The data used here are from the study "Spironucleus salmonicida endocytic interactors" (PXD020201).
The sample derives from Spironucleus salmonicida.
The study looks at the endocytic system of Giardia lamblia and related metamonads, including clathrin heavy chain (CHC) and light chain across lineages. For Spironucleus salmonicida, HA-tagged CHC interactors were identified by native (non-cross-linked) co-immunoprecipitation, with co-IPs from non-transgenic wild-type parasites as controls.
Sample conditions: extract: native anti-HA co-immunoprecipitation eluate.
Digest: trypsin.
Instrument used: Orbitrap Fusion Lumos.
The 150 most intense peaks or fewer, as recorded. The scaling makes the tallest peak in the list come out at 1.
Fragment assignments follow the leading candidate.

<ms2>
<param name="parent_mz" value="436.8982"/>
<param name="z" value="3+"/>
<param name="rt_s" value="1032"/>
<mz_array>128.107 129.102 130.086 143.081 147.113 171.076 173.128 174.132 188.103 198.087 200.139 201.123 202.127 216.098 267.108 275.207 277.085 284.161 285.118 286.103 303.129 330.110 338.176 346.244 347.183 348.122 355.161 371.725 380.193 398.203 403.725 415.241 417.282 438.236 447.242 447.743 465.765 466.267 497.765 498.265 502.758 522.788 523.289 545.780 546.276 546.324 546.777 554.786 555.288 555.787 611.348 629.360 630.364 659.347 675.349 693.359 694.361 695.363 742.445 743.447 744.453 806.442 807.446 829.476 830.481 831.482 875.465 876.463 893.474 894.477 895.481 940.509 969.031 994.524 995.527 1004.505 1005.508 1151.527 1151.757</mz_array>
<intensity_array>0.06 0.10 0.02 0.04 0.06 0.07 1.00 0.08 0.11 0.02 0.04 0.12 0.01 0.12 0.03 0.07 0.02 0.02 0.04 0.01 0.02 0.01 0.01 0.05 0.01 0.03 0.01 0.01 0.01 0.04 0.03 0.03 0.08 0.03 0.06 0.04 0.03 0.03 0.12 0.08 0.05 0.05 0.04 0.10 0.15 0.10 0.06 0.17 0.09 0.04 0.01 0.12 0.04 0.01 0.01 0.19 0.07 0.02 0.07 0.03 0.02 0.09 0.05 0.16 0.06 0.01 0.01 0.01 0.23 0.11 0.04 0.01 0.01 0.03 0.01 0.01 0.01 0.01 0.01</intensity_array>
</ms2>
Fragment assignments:
129.102	y1-18
130.086	y1-17
143.081	internal-AA
147.113	y1
173.128	a2
174.132	a2 isotope
188.103	internal-NT-28
198.087	internal-NT-18
200.139	internal-AK
201.123	b2
202.127	b2 isotope
216.098	internal-NT
275.207	y2
277.085	internal-M[Oxidation]E
285.118	internal-NTS-18
303.129	internal-NTS
330.110	internal-M[Oxidation]EA-18
338.176	y6-18^2+
346.244	y3
347.183	y6^2+
348.122	internal-M[Oxidation]EA
371.725	y7-64^2+
398.203	b4-18
403.725	y7^2+
415.241	y8-64^2+
417.282	y4
447.242	y8^2+
447.743	y8^2+ isotope
465.765	y9-64^2+
466.267	y9-64^2+ isotope
497.765	y9^2+
498.265	y9^2+ isotope
522.788	y10-64^2+
523.289	y10-64^2+ isotope
545.780	y10-18^2+
546.276	y10-17^2+
546.324	y5
546.777	y10-17^2+ isotope
554.786	y10^2+
555.288	y10^2+ isotope
555.787	y10^2+ 2nd isotope
629.360	y6-64
630.364	y6-64 isotope
675.349	y6-18
693.359	y6
694.361	y6 isotope
695.363	y6 2nd isotope
742.445	y7-64
743.447	y7-64 isotope
744.453	y7-64 2nd isotope
806.442	y7
807.446	y7 isotope
829.476	y8-64
830.481	y8-64 isotope
831.482	y8-64 2nd isotope
875.465	y8-18
893.474	y8
894.477	y8 isotope
895.481	y8 2nd isotope
994.524	y9
995.527	y9 isotope
Hits:
1. SINTSIM[Oxidation]EAAKK: firm
Modified residues: oxidation on M7 | Elemental formula: C54H97N15O20S | Monoisotopic mass: 1307.6755 Da | Mass error: -2.1 ppm | Share of listed intensity explained: 93% | From protein: Ribosomal protein S3a (SS50377_11119, V6M581) | Residues: 191-202 | Organism: Spironucleus salmonicida | Neutral mass: 1307.673 Da | Order not fixed by the main ion series: S1-I2